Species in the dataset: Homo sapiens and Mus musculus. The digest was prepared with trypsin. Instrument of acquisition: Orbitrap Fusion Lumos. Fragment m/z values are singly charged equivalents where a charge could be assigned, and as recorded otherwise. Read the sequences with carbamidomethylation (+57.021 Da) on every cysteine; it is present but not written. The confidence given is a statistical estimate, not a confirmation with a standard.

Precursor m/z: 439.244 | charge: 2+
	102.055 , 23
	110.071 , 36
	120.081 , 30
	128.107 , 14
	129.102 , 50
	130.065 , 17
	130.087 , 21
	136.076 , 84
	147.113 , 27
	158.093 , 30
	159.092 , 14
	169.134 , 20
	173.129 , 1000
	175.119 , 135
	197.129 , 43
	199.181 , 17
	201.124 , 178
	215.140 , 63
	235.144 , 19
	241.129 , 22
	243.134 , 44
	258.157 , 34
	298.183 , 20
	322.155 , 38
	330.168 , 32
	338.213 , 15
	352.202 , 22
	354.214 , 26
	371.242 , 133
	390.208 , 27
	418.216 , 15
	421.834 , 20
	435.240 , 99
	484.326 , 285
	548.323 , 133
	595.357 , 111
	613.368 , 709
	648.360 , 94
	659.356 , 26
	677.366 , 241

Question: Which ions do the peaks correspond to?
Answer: 175.119 is y1 +R, 322.155 is y2 +M(ox), 435.240 is y3 +L, 548.323 is y4 +L, 677.366 is y5 +E, 201.124 is b2 +SL, 330.168 is b3 +E, 158.093 is y1-NH3, 258.157 is y2-CH4SO, 371.242 is y3-CH4SO, 418.216 is y3-NH3, 484.326 is y4-CH4SO, 613.368 is y5-CH4SO, 659.356 is y5-H2O, 173.129 is a2, 215.140 is LE-CO internal, 243.134 is LE internal, 102.055 is imm E

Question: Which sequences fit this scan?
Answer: SLELLM(ox)R (98%)

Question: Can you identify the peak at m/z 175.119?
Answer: The annotation at m/z 175.119 is y1, which stands for the last residue (R), charge 1+.

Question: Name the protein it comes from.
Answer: Unconventional myosin-VIIa (MYO7A, Q13402, Homo sapiens), residues 617 to 623; number of other genes with the same peptide: 2.

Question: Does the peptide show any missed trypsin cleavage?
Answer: No missed sites.

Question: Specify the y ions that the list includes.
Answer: y1, y2, y3, y4 and y5.